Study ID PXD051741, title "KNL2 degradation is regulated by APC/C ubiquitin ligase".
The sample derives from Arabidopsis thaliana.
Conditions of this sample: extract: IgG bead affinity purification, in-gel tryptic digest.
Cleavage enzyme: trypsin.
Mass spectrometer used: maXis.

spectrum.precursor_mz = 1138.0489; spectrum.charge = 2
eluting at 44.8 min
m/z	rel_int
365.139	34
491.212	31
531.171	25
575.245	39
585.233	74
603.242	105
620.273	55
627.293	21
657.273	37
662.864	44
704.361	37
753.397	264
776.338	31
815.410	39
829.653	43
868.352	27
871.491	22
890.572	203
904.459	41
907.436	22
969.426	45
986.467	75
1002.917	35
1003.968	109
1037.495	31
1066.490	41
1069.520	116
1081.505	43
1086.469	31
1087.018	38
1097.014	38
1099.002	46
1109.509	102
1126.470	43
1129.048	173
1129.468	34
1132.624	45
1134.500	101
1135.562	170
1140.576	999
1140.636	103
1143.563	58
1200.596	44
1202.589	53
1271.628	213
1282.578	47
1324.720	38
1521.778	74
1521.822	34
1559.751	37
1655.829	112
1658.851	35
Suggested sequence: QM(ox)SGTVPSSIPVSYGSFQGTTK
Conf.: 60%
Runners-up: none
Explained peaks: 1271.628 [y12]; 1129.048 [parent-H2O 2+]; 1655.829 [y16]; 603.242 [b6-NH3]; 986.467 [b10-H2O]; 620.273 [b6]; 1200.596 [b12]